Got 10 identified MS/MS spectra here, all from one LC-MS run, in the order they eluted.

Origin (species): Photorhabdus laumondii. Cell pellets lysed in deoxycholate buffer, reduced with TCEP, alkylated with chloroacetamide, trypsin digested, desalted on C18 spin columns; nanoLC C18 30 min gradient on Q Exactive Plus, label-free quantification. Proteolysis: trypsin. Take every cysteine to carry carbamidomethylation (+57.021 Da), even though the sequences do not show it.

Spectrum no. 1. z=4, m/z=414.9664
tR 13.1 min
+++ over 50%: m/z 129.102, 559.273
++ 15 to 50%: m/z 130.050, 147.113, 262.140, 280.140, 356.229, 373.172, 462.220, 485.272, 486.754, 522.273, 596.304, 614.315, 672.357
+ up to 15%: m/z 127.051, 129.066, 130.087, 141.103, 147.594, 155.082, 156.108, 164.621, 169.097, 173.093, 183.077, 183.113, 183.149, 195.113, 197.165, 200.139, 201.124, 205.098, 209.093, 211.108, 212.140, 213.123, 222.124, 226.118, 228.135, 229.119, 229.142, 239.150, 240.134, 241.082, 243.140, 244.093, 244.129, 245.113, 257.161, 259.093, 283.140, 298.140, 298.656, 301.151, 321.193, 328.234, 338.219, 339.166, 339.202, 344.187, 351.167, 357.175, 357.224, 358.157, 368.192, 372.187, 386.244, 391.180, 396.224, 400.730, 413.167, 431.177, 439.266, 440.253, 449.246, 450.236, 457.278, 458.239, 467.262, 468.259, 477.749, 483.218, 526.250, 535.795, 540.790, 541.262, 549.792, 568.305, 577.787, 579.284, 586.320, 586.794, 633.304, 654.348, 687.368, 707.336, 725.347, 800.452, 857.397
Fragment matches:
ion	m/z
internal AG	129.066
y1-H2O	129.102
y1-NH3	130.087
internal PA-CO	141.103
y1	147.113
internal PA	169.097
internal QV-CO	200.139
internal VE-CO	201.124
internal VE-H2O	211.108
internal QV	228.135
internal VE	229.119
b2-H2O	239.150
b2-NH3	240.134
internal EE-H2O	241.082
b4²⁺	243.140
internal AGD	244.093
y2-H2O	244.129
y2-NH3	245.113
b2	257.161
internal EE	259.093
y2	262.140
y5²⁺	280.140
internal PAE	298.140
b5-H2O²⁺	298.656
internal GDK	301.151
a3	328.234
b3-H2O	338.219
internal QVE-H2O	339.166
b3-NH3	339.202
b3	356.229
internal QVE	357.175
internal VEE	358.157
internal AGDK	372.187
y3-H2O	373.172
y3	391.180
y7²⁺	400.730
internal PAED	413.167
a4	457.278
y8²⁺	458.239
y4	462.220
b4-H2O	467.262
b4-H2O isotope	468.259
y9-H2O²⁺	477.749
b4	485.272
y9²⁺	486.754
y10²⁺	522.273
b10-H2O²⁺	540.790
y5-H2O	541.262
b10²⁺	549.792
y5	559.273
y11-H2O²⁺	577.787
a5	586.320
y11²⁺	586.794
b5-H2O	596.304
b5	614.315
y6-H2O	654.348
y6	672.357
b7-NH3	725.347
y7	800.452
b8	857.397
Likeliest peptide: KQVEEAGDKLPAEDK
Reliability: 99%
Molecular formula: C70H117N19O27
Share of listed intensity explained: 81%
Protein: Chaperone protein DnaK (dnaK, Q7N8Y4)
Protein positions: 548-562
Protein's organism: Photorhabdus laumondii

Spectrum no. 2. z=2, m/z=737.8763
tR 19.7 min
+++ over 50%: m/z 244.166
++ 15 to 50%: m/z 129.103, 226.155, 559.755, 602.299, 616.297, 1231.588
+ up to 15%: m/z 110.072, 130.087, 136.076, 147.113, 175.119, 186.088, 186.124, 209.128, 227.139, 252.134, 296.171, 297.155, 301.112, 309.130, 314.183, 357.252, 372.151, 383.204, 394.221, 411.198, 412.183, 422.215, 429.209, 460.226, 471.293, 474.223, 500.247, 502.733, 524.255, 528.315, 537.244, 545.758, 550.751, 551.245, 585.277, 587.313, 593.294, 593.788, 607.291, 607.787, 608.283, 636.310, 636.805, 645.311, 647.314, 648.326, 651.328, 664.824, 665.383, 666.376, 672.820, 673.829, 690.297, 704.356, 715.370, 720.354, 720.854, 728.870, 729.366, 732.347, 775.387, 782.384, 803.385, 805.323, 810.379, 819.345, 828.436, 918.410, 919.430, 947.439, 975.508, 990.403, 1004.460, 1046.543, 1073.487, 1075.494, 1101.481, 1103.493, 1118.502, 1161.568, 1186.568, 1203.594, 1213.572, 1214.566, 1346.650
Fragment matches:
ion	m/z
immonium H	110.072
y1-H2O	129.103
y1-NH3	130.087
immonium Y	136.076
y1	147.113
internal GQ	186.088
b2	186.124
y2-H2O	226.155
y2-NH3	227.139
y2	244.166
b3-H2O	296.171
b3-NH3	297.155
internal GQD	301.112
internal HGN	309.130
b3	314.183
y3	357.252
internal GQDA	372.151
b4-H2O	411.198
b4-NH3	412.183
internal HGNI	422.215
b4	429.209
y4	471.293
b8²⁺	474.223
b5	500.247
b9²⁺	502.733
y5	528.315
b10-H2O²⁺	550.751
b10-NH3²⁺	551.245
b10²⁺	559.755
b11-H2O²⁺	607.291
b11-NH3²⁺	607.787
b11-NH3²⁺ isotope	608.283
b11²⁺	616.297
y11-H2O²⁺	636.310
y11-NH3²⁺	636.805
y11²⁺	645.311
b6	647.314
b6 isotope	648.326
b12²⁺	664.824
y12²⁺	673.829
p-H2O²⁺	728.870
p-NH3²⁺	729.366
a7	782.384
b7	810.379
y7	828.436
b8	947.439
y8	975.508
b9	1004.460
y9	1046.543
b10-NH3	1101.481
b10	1118.502
y10	1161.568
a11	1203.594
b11-H2O	1213.572
b11-NH3	1214.566
b11	1231.588
y12	1346.650
Likeliest peptide: KGQDAFYHGNIPK
Reliability: 99%
Molecular formula: C67H99N19O19
Share of listed intensity explained: 84%
Protein: Glutathione hydrolase proenzyme (ggt, A0A6L9JMZ4)
Protein positions: 221-233
Protein's organism: Photorhabdus laumondii

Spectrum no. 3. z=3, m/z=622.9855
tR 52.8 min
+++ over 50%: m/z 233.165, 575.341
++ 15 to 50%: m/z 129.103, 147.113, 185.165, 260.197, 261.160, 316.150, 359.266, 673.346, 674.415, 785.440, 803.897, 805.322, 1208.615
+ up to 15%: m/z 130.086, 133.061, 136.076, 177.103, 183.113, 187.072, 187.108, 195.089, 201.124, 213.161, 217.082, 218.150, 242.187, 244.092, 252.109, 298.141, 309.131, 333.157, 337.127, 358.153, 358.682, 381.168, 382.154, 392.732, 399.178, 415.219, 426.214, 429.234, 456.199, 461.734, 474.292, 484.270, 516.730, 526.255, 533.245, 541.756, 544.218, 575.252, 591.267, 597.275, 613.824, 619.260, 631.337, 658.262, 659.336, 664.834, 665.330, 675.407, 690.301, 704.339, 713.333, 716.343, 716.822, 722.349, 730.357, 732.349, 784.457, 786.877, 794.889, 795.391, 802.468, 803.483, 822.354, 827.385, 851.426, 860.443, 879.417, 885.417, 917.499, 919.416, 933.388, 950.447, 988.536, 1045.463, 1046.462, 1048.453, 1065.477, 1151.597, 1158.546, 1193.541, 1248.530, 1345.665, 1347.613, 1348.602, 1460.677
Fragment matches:
ion	m/z
y1-H2O	129.103
y1-NH3	130.086
immonium Y	136.076
y1	147.113
internal VT-H2O	183.113
internal VL-CO	185.165
internal AD	187.072
internal HG	195.089
internal VT	201.124
internal VL	213.161
internal TD	217.082
a2	233.165
y2-H2O	242.187
internal DQ	244.092
internal NH	252.109
y2	260.197
b2	261.160
internal VTD-H2O	298.141
internal NHG	309.131
internal VTD	316.150
internal HGY	358.153
b6²⁺	358.682
y3	359.266
y7-H2O²⁺	392.732
internal FNH	399.178
internal VTDV	415.219
internal TDVL	429.234
internal FNHG	456.199
y4	474.292
b9²⁺	533.245
y5	575.341
b10²⁺	597.275
a5	631.337
b5	659.336
y12-NH3²⁺	664.834
y12-NH3²⁺ isotope	665.330
y12²⁺	673.346
y6	674.415
y6 isotope	675.407
b6	716.343
y13²⁺	730.357
y7-H2O	784.457
y7-NH3	785.440
y14-H2O²⁺	794.889
y7	802.468
y7 isotope	803.483
y14²⁺	803.897
y15-H2O²⁺	851.426
y15²⁺	860.443
b7	879.417
y8	917.499
b8	950.447
y9	988.536
b9-NH3	1048.453
b9	1065.477
y10	1151.597
b10	1193.541
y11	1208.615
y12	1345.665
Likeliest peptide: FLFNHGYADQVTDVLK
Reliability: 99%
Molecular formula: C87H127N21O25
Share of listed intensity explained: 78%
Protein: Aldehyde-alcohol dehydrogenase (adhE, A0A6L9JRQ6)
Protein positions: 489-504
Protein's organism: Photorhabdus laumondii

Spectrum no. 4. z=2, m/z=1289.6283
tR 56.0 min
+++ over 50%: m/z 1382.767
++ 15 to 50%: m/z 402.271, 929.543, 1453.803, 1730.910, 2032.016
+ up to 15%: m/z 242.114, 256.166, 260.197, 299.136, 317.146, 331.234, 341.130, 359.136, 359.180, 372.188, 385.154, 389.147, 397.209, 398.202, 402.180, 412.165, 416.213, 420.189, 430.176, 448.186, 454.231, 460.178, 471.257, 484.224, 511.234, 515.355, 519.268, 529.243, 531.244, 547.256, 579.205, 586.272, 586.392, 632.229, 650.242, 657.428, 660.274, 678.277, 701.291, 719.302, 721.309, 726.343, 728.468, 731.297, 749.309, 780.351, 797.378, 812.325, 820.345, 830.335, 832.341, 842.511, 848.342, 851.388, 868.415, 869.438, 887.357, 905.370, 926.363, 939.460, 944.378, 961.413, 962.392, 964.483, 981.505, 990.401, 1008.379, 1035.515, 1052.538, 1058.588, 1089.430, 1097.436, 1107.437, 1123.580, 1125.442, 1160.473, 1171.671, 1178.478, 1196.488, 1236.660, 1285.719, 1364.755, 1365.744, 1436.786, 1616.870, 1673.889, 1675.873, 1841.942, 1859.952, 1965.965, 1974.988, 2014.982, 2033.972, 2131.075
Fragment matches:
ion	m/z
internal AAL	256.166
y2	260.197
y3	331.234
b4-H2O	359.136
y4	402.271
a5	420.189
b5-H2O	430.176
b5	448.186
internal PNLE	454.231
y5	515.355
a6	519.268
b6-H2O	529.243
b6	547.256
b7-H2O	586.272
y6	586.392
y7	657.428
b8-H2O	701.291
b8	719.302
y8	728.468
a9	820.345
b9-H2O	830.335
y9	842.511
b9	848.342
b10-H2O	887.357
b10	905.370
y10	929.543
b11-H2O	944.378
b11	962.392
y11	1058.588
b12-H2O	1107.437
b12	1125.442
y12	1171.671
b13-H2O	1178.478
b13	1196.488
y13	1285.719
y14-H2O	1364.755
y14-NH3	1365.744
y14	1382.767
y15-NH3	1436.786
y15	1453.803
y16	1616.870
y17	1673.889
y18	1730.910
y19-H2O	1841.942
y19	1859.952
y20	1974.988
y21-NH3	2014.982
y21	2032.016
y22	2131.075
Likeliest peptide: GMSTAVGDEGGYAPNLESNAAALAAIK
Reliability: 99%
Molecular formula: C109H176N30O40S
Share of listed intensity explained: 74%
Protein: Enolase (eno, Q7N835)
Protein positions: 201-227
Protein's organism: Photorhabdus laumondii

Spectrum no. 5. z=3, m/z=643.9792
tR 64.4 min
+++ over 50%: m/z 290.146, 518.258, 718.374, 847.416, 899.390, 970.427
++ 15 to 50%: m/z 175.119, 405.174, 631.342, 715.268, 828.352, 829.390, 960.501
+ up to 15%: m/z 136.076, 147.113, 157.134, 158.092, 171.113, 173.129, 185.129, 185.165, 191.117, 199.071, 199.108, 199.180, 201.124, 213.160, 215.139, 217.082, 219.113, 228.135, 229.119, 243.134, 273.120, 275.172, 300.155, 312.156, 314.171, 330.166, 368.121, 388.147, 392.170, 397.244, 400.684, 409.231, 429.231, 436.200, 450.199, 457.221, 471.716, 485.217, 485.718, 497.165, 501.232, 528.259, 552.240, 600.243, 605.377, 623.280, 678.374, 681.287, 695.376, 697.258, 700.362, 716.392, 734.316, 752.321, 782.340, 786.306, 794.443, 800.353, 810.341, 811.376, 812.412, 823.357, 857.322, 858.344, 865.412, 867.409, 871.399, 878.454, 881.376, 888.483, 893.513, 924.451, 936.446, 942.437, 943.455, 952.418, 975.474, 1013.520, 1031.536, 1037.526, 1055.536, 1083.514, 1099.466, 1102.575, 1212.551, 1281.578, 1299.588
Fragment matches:
ion	m/z
internal IA-CO	157.134
y1-NH3	158.092
internal SL-CO	173.129
y1	175.119
internal IA	185.129
a2	191.117
internal ES-H2O	199.071
internal SL	201.124
internal LE-CO	215.139
internal ES	217.082
b2	219.113
internal DI	229.119
internal LE	243.134
y2-NH3	273.120
y2	290.146
internal DIA	300.155
internal LES-H2O	312.156
internal ALE	314.171
internal LES	330.166
internal HDD	368.121
y3-NH3	388.147
y3	405.174
internal SLID	429.231
b8²⁺	450.199
a4	457.221
b4	485.217
b9²⁺	485.718
internal EHDD	497.165
y4-NH3	501.232
y4	518.258
y14³⁺	528.259
b5	600.243
y5	631.342
b6-H2O	697.258
y6-H2O	700.362
b6	715.268
y6	718.374
a7	800.353
b7-H2O	810.341
b7	828.352
y7	847.416
a8	871.399
b8-H2O	881.376
b8	899.390
a9	942.437
a9 isotope	943.455
b9-H2O	952.418
y8	960.501
b9	970.427
y9-H2O	1013.520
y9	1031.536
b10	1083.514
y10	1102.575
b11	1212.551
b12-H2O	1281.578
b12	1299.588
Likeliest peptide: FAEHDDIAALESLIDDR
Reliability: 99%
Molecular formula: C83H128N22O31
Share of listed intensity explained: 83%
Protein: O-succinylhomoserine sulfhydrylase (GPY51_04825, A0A6L9JNB9)
Protein positions: 127-143
Protein's organism: Photorhabdus laumondii

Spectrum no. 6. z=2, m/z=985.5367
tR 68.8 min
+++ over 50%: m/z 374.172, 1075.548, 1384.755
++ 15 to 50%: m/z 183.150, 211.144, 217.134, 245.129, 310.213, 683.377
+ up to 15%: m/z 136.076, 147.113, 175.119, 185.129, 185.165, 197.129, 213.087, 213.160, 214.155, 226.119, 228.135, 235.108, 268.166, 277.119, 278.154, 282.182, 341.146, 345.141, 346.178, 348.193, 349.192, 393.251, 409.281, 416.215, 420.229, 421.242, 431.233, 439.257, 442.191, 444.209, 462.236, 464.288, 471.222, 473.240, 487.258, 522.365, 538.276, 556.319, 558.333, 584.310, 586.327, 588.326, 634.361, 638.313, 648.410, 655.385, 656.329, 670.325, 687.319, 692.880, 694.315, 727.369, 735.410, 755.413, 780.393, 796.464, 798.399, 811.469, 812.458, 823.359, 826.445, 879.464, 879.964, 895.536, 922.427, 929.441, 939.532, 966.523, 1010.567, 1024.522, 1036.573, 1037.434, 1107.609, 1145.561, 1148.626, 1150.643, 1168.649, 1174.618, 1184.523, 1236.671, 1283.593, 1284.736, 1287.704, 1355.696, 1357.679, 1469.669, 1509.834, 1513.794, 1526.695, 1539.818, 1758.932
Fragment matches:
ion	m/z
y1	147.113
a2	185.165
b2	213.160
y2	278.154
b3	310.213
internal PNE	341.146
internal NET	345.141
y3	349.192
internal PFE	374.172
y4	420.229
internal EPLV	439.257
internal PNET	442.191
internal PFEP	471.222
internal LPFE	487.258
y10²⁺	538.276
a5	558.333
internal PFEPL	584.310
b5	586.327
y6	634.361
a6	655.385
internal PNETTI	656.329
b6	683.377
y13²⁺	692.880
y7	735.410
b7	796.464
y16²⁺	879.464
y16²⁺ isotope	879.964
b8	895.536
y10	1075.548
y11	1174.618
y12	1287.704
y13	1384.755
y14	1513.794
Likeliest peptide: VLPFEPLVPNETTIAAMK
Reliability: 99%
Molecular formula: C91H148N20O26S
Share of listed intensity explained: 50%
Protein: Type II toxin-antitoxin system RelB/DinJ family antitoxin (GPY51_11990, A0A6L9JP47)
Protein positions: 46-63
Protein's organism: Photorhabdus laumondii

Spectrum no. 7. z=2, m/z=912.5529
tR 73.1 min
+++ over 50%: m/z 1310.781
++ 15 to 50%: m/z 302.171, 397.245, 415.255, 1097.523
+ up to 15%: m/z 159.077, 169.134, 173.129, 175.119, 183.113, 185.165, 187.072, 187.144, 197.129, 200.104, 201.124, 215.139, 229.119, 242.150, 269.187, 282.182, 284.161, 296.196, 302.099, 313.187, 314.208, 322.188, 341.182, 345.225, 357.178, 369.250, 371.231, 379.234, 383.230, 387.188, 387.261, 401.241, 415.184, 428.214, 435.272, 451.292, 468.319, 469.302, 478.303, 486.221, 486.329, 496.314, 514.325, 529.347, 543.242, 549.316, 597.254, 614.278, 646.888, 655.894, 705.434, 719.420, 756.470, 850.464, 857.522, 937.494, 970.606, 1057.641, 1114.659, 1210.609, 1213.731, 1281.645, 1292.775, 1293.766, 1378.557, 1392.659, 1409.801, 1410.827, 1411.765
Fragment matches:
ion	m/z
internal VP-CO	169.134
a2	173.129
y1	175.119
b2-H2O	183.113
internal TL-CO	187.144
internal VP	197.129
b2	201.124
internal TL	215.139
b3-H2O	284.161
internal VPV	296.196
b3	302.171
internal VTL	314.208
internal PVGS	341.182
y3	345.225
internal IALA	369.250
a4	387.261
b4-H2O	397.245
b4	415.255
a5	486.329
b5-H2O	496.314
b5	514.325
y5	529.347
y11-NH3²⁺	549.316
y13-H2O²⁺	646.888
y13²⁺	655.894
y14²⁺	705.434
y7	756.470
y8	857.522
y9	970.606
y10	1057.641
y11	1114.659
y12	1213.731
y13-H2O	1292.775
y13-NH3	1293.766
y13	1310.781
Likeliest peptide: TVTLVPVGSLTNIALAVR
Reliability: 99%
Molecular formula: C82H146N22O24
Share of listed intensity explained: 70%
Protein: Ribonucleoside hydrolase (rihB, A0A6L9JLJ7)
Protein positions: 120-137
Protein's organism: Photorhabdus laumondii
Probably co-isolated: DADLQAICSMGINLFR/2 at m/z 912.44, with b2 187.072, b3 302.099, y2 322.188, b4 415.184, y3 435.272, b5 543.242, b6 614.278, y6 719.420, y7 850.464, y8 937.494, y9 1097.523, y10 1210.609, y11 1281.645

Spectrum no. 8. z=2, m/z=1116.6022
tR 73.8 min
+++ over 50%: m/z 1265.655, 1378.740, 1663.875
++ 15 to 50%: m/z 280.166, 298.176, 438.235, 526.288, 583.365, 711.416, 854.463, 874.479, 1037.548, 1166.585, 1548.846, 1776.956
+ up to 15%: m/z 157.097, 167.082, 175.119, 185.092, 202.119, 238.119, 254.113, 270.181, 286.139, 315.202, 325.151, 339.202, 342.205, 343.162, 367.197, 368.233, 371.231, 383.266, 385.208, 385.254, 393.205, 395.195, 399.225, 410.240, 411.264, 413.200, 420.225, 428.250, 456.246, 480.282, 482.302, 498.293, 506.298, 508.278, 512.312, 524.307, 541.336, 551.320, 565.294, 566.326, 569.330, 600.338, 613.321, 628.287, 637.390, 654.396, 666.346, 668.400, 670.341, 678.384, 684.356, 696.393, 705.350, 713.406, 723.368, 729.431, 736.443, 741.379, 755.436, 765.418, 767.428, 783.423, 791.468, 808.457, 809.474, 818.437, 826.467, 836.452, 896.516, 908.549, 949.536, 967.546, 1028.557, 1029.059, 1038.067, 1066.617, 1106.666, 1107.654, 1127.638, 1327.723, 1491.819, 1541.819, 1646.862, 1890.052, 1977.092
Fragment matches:
ion	m/z
internal SP-CO	157.097
internal SP-H2O	167.082
y1	175.119
internal SP	185.092
b3-H2O	238.119
internal PSL-H2O	280.166
internal LDG	286.139
internal PSL	298.176
b4-H2O	325.151
internal LLD	342.205
b4	343.162
internal APTP	367.197
y3-NH3	368.233
internal GIIV	383.266
internal SPSL	385.208
y3	385.254
internal LLDG	399.225
internal PSLL	411.264
a5	428.250
b5-H2O	438.235
b5	456.246
internal PSLLD	526.288
a6	541.336
b6-H2O	551.320
y5-NH3	566.326
b6	569.330
y6	654.396
b7-H2O	666.346
b7	684.356
y7	711.416
b8-H2O	723.368
b8	741.379
a9	826.467
b9-H2O	836.452
b9	854.463
y8	874.479
b10-H2O	949.536
b10	967.546
y19-H2O²⁺	1028.557
y19-NH3²⁺	1029.059
y9	1037.548
b11	1066.617
y10	1166.585
y11	1265.655
y12	1378.740
y13	1491.819
y14	1548.846
y15	1663.875
y16	1776.956
y17	1890.052
Likeliest peptide: ASPSLLDGIIVEYYGAPTPLR
Reliability: 99%
Molecular formula: C103H162N24O31
Share of listed intensity explained: 80%
Protein: Ribosome-recycling factor (frr, Q7N8P4)
Protein positions: 32-52
Protein's organism: Photorhabdus laumondii

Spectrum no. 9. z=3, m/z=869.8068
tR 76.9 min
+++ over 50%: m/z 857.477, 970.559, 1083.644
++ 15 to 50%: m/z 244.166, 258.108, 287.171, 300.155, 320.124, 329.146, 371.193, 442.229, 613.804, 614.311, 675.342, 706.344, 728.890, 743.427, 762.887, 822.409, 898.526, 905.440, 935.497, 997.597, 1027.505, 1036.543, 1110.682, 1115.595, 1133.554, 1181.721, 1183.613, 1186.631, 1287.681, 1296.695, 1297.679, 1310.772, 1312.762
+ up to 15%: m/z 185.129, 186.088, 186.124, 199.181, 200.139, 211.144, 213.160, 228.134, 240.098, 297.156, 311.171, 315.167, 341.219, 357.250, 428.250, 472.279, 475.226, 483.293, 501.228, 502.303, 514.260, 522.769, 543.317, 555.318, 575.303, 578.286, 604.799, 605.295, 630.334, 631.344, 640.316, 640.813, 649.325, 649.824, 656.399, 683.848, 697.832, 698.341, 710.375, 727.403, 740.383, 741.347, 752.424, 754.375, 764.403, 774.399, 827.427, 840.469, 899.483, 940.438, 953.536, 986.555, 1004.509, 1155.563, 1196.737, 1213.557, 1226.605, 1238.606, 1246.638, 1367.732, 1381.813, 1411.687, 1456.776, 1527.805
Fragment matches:
ion	m/z
internal LA	185.129
internal AN	186.088
internal GK	186.124
internal NL-CO	200.139
internal LP	211.144
internal NL	228.134
internal EQ-H2O	240.098
y2	244.166
internal EQ	258.108
b3	287.171
internal VNT-H2O	297.156
internal LAD	300.155
internal PVN	311.171
internal VNT	315.167
internal AEQ	329.146
internal NLI	341.219
y3	357.250
internal IINS	428.250
y4	472.279
b5	483.293
b10²⁺	514.260
y5	543.317
b11²⁺	578.286
b12-H2O²⁺	604.799
b12-NH3²⁺	605.295
b12²⁺	613.804
b12²⁺ isotope	614.311
b13-H2O²⁺	640.316
b13-NH3²⁺	640.813
b13²⁺	649.325
b13²⁺ isotope	649.824
y6	656.399
b14-NH3²⁺	697.832
b14-NH3²⁺ isotope	698.341
b14²⁺	706.344
y7	743.427
b15-NH3²⁺	754.375
b15²⁺	762.887
b8	827.427
y8	857.477
y9-NH3	953.536
y9	970.559
b10	1027.505
y10	1083.644
b11	1155.563
y11	1196.737
b12	1226.605
y12	1310.772
y13	1381.813
b14	1411.687
Likeliest peptide: TGKPVNTEAEQAANLIINSLADLPK
Reliability: 99%
Molecular formula: C113H191N31O39
Share of listed intensity explained: 50%
Protein: D-glycero-beta-D-manno-heptose-1,7-bisphosphate 7-phosphatase (gmhB1, Q7N8M1)
Protein positions: 157-181
Protein's organism: Photorhabdus laumondii

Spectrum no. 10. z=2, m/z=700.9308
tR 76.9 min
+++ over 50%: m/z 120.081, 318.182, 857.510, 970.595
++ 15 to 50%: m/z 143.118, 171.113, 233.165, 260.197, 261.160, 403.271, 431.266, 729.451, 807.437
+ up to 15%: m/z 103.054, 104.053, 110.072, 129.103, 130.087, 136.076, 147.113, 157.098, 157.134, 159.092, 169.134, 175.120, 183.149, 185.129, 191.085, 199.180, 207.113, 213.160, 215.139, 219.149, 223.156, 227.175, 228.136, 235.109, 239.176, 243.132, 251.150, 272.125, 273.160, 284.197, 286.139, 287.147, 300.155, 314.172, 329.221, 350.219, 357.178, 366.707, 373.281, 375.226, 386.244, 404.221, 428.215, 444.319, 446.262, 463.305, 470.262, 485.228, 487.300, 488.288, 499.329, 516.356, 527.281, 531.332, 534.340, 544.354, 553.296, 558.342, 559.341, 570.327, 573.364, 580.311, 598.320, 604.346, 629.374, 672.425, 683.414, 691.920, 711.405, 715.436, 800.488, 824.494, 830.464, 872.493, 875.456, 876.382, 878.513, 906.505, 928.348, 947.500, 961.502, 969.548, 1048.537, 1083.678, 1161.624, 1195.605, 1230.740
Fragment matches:
ion	m/z
immonium F	120.081
y1-H2O	129.103
y1-NH3	130.087
a2	143.118
y1	147.113
internal GV	157.098
internal AI-CO	157.134
b2	171.113
internal AI	185.129
internal IL-CO	199.180
internal IL	227.175
internal AGV	228.136
internal IF-CO	233.165
y2	260.197
internal IF	261.160
internal ILG	284.197
internal GVE	286.139
internal VEA	300.155
internal EAI	314.172
b3	318.182
internal AGVE	357.178
y3	373.281
a4	403.271
b4	431.266
y4	444.319
a5	516.356
b5	544.354
y5	573.364
p-H2O²⁺	691.920
y8	800.488
y9	857.510
y10	970.595
y11	1083.678
y12	1230.740
Likeliest peptide: GIFILGAGVEAILK
Reliability: 99%
Molecular formula: C67H113N15O17
Share of listed intensity explained: 63%
Protein: Glyoxylate/hydroxypyruvate reductase A (ghrA, Q7N571)
Protein positions: 60-73
Protein's organism: Photorhabdus laumondii
Probably co-isolated: HIVIATDGVFSMDGVIADLK/3 at m/z 701.04, with b2 251.150, b3 350.219, y3 375.226, y4 446.262, b4 463.305, b5 534.340, y5 559.341, y7 715.436, b8 807.437, y8 830.464, b9 906.505, y9 961.502, y10 1048.537, y11 1195.605